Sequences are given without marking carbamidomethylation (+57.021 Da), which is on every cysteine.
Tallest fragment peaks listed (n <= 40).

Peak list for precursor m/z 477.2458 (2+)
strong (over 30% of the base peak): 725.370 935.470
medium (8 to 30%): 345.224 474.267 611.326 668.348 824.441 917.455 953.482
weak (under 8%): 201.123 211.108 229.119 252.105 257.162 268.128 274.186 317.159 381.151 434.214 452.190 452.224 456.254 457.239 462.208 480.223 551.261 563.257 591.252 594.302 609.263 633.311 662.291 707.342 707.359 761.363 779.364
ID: EVGGHEAVR (confident, 99%)
PTMs: none
Molecular formula: C39H64N14O14
Precursor mass error: +4.6 ppm
Cleavages seen: 8 of 8
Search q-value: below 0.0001
From protein: Periplasmic protein (CCNA_03156, A0A0H3CCI1)
Protein positions: 135-143
Protein's organism: Caulobacter vibrioides
Residues the ladder does not order: none
Annotated peaks:
274.186 → y2
345.224 → y3
474.267 → y4
611.326 → y5
668.348 → y6
725.370 → y7
824.441 → y8
229.119 → b2
480.223 → b5
609.263 → b6
779.364 → b8
257.162 → y2-NH3
456.254 → y4-H2O
457.239 → y4-NH3
594.302 → y5-NH3
707.359 → y7-H2O
211.108 → b2-H2O
268.128 → b3-H2O
462.208 → b5-H2O
591.252 → b6-H2O
662.291 → b7-H2O
761.363 → b8-H2O
201.123 → a2
452.224 → a5
953.482 → parent
381.151 → internal GGHE

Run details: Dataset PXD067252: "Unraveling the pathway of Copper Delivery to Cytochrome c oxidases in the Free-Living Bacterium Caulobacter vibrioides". The sample was prepared from Caulobacter vibrioides NA1000. Recorded for this sample: strain: NA1000; material: whole cells. Cleaved with trypsin. What were the spectra measured on? timsTOF Pro.